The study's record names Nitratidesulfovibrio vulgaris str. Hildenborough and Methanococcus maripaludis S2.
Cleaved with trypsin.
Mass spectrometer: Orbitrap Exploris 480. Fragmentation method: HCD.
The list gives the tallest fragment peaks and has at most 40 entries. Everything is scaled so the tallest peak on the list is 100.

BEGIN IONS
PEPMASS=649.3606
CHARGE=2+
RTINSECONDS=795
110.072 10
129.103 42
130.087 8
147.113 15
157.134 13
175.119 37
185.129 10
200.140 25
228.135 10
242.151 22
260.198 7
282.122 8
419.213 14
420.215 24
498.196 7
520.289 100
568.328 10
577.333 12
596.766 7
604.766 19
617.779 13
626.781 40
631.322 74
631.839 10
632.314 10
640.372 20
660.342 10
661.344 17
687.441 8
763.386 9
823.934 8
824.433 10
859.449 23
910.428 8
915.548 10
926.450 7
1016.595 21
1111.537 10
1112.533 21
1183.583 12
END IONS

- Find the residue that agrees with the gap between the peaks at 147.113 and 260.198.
  Observed difference: 113.085. Matching residue: leucine or isoleucine (L/I). Residue mass: 113.084.

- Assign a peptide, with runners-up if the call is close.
  GSHTDIIADKIK
Reliability: 0.99

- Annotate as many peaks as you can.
  129.103 is y1-H2O, 1016.595 is y9, 147.113 is y1, 577.333 is y10++, 568.328 is y10-H2O++, 110.072 is H immonium, 915.548 is y8, 282.122 is b3, 687.441 is y6, 130.087 is y1-NH3, 910.428 is b9, 260.198 is y2, 498.196 is b5

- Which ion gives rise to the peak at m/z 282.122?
  That peak, m/z 282.122, is b3: the first 3 residues (GSH), charge 1+.